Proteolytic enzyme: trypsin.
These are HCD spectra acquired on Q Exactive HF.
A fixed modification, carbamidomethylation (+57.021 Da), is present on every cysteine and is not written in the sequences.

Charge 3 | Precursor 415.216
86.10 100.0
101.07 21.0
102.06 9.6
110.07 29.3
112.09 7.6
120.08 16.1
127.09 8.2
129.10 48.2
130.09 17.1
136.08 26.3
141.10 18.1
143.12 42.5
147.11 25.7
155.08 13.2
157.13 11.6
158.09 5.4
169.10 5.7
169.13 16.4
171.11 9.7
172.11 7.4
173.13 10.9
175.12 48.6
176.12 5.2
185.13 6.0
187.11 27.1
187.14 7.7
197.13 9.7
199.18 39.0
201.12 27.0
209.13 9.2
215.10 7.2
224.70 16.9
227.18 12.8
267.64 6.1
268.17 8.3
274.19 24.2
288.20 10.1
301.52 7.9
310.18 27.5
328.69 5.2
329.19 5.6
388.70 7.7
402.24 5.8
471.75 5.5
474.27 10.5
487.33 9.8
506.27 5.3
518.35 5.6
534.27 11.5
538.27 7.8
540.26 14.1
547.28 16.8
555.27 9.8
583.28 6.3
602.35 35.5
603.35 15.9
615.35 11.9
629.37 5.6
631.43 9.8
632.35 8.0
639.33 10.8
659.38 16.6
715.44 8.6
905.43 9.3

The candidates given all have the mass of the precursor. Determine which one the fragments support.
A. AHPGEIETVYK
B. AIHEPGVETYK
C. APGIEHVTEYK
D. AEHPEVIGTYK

C, peptide APGIEHVTEYK. Matched b and y ions by option: 3 for A, 5 for B, 8 for C and 3 for D.

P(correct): 99%
Peak labels:
m/z 86.10: Imm-L/I
m/z 102.06: Imm-E
m/z 110.07: Imm-H
m/z 129.10: y1-H2O
m/z 130.09: y1-NH3
m/z 136.08: Imm-Y
m/z 141.10: a2
m/z 147.11: y1
m/z 169.10: b2
m/z 268.17: int PGI
m/z 310.18: y2
m/z 388.70: y6++
m/z 538.27: y9++
m/z 540.26: y4
m/z 639.33: y5
m/z 905.43: y7